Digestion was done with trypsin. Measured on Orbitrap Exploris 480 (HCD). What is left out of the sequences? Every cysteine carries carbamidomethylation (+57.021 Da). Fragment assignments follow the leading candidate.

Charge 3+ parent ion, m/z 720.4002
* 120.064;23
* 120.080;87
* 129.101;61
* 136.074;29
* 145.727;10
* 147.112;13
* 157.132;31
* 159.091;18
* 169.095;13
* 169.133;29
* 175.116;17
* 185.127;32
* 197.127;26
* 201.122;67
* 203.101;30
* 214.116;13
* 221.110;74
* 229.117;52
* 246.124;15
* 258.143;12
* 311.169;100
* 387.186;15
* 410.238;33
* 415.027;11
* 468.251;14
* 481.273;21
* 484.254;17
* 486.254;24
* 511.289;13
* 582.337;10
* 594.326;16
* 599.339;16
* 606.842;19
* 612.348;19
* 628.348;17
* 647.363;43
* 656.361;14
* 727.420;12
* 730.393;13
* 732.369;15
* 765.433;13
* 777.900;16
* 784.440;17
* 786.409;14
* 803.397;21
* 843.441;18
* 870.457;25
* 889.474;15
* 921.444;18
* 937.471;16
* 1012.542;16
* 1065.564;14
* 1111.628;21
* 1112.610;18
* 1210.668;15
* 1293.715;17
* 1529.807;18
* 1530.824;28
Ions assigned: y1 +T = 120.064; y2 +T = 221.110; b2 +VE = 229.117; b4 +TG = 387.186; b5 +V = 486.254; b6 +L = 599.339; b7 +K = 727.420; b10 +PGM = 1012.542; b11 +V = 1111.628; b12 +V = 1210.668; b13++ +T = 656.361; b15 +FA = 1529.807; b15++ = 765.433; y2-H2O = 203.101; b5-H2O = 468.251; b13-H2O = 1293.715; b13-H2O++ = 647.363; a2 = 201.122; int(TGV) = 258.143; int(PVN) = 311.169; int(PVNV) = 410.238; int(PGMVV) = 484.254; imm(F) = 120.080
Possible sequences:
1) VETGVLKPGMVVTFAPVNVTT, probability 0.99
Chemical formula: C98H163N23O29S; Precursor mass error: +3.7 ppm; Bonds covered: 12 of 20; Precursor neutral mass: 2158.179 Da; Residues the ladder does not order: V1-E2, T3-G4, P8-M10, F14-A15, P16-V19